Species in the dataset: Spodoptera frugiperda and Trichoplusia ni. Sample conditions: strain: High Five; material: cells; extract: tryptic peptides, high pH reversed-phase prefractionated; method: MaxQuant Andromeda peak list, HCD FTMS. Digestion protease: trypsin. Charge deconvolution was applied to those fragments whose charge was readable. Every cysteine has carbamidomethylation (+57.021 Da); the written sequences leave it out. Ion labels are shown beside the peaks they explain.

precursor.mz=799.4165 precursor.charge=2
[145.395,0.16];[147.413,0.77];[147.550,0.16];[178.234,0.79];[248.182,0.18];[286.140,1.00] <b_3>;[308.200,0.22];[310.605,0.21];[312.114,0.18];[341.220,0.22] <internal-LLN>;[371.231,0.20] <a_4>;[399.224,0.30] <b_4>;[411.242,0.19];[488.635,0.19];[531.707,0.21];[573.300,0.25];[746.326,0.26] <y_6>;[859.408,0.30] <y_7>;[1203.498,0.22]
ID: LGDLLNLLDQHSLM(ox) (confidence 90%)
PTMs: oxidation on M14
Chemical formula: C69H116N18O23S
Monoisotopic mass: 1596.8181 Da
Precursor mass error: +0.2 ppm
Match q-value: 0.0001
Protein's organism: Trichoplusia ni
Observed mass: 1596.818 Da